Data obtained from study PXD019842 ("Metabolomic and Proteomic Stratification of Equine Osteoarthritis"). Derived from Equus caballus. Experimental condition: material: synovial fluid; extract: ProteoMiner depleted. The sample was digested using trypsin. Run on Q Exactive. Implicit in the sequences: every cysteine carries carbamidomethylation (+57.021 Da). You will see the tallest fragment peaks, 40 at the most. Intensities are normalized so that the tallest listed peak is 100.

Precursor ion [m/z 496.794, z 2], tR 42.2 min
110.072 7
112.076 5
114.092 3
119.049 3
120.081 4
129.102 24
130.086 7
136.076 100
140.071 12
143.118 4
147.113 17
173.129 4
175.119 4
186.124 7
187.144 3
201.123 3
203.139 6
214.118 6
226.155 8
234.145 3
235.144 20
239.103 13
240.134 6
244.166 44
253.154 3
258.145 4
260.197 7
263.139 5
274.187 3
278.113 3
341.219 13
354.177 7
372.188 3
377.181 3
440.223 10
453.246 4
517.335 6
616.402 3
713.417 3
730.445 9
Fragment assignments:
  147.113 y1 +K
  260.197 y2 +L
  517.335 y5 +GTV
  616.402 y6 +V
  730.445 y7 +N
  263.139 b2 +VY
  377.181 b3 +N
  129.102 y1-H2O
  130.086 y1-NH3
  713.417 y7-NH3
  235.144 a2
  173.129 int TV-CO
  186.124 int NV-CO
  201.123 int TV
  214.118 int NV
  240.134 int VGT-H2O
  258.145 int VGT
  278.113 int YN
  372.188 int NVGT
  136.076 imm. Y
Proposed sequence: VYNVGTVLK
Assignment confidence: 0.99
Modified residues: none; Molecular formula: C46H77N11O13; Share of listed intensity explained: 60%; Precursor neutral mass: 991.573 Da; Termini: one end was not made by the enzyme; Stretches of unproven order: V1-Y2, G5-V7